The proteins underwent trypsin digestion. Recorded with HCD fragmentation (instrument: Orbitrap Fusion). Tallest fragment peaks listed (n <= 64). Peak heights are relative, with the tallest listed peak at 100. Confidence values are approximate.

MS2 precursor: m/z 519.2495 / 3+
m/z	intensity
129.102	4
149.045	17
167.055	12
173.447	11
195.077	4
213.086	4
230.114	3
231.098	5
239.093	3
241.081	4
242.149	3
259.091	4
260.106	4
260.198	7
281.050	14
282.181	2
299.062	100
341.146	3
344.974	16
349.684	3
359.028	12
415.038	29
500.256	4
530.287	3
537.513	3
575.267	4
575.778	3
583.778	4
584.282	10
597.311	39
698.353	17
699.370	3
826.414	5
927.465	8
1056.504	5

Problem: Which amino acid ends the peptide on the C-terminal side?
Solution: It is arginine (R).

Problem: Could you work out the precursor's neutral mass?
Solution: (m/z − 1.00728) × 3 = 1554.727 Da.

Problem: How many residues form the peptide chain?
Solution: 13 residues long.

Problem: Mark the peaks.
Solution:
mz,ion
500.256,y_4
597.311,y_5
698.353,y_6
349.684,y_6^2
826.414,y_7
927.465,y_8
259.091,b_2
1056.504,b_9
583.778,y_10-18^2
584.282,y_10-17^2
241.081,b_2-18
231.098,a_2

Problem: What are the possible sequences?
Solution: EEIQETQTPTHSR - 99%

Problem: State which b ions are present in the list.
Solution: b2 and b9.